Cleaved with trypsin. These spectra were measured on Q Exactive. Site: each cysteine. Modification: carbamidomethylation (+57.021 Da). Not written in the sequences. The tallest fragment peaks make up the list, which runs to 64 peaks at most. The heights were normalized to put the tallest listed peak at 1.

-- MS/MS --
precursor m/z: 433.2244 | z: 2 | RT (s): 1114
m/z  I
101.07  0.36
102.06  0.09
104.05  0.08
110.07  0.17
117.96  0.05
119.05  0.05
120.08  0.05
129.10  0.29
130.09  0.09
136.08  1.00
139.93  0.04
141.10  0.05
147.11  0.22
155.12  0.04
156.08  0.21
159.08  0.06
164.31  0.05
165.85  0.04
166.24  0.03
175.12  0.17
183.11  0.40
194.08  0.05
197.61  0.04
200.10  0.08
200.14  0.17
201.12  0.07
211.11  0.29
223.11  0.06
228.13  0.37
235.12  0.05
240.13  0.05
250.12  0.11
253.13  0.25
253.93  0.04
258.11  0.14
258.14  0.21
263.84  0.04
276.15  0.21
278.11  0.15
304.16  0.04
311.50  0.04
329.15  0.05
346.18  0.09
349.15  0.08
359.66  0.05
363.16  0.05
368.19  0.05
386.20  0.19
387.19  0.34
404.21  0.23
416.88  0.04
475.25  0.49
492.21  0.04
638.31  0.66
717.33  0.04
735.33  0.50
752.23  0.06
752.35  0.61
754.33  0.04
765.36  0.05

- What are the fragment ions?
  101.07 imm Q, 102.06 imm E, 129.10 y1-H2O, 130.09 y1-NH3, 136.08 imm Y, 147.11 y1, 200.10 internal AQ, 200.14 a2, 211.11 b2-NH3, 228.13 b2, 250.12 internal NY-CO, 258.11 internal QE, 258.14 y2-H2O, 276.15 y2, 278.11 internal NY, 329.15 internal AQE, 349.15 internal NYA, 363.16 internal YAQ, 386.20 y3-H2O, 387.19 y3-NH3, 404.21 y3, 475.25 y4, 492.21 internal YAQE, 638.31 y5, 735.33 y6-NH3, 752.35 y6

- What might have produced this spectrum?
  1. LNYAQEK (prob. 0.99)

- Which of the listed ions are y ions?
  y1, y2, y3, y4, y5 and y6.

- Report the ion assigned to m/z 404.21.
  Ion y3 is the peak at m/z 404.21: the last 3 residues (QEK), charge 1+.

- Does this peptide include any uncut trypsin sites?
  No missed cleavages.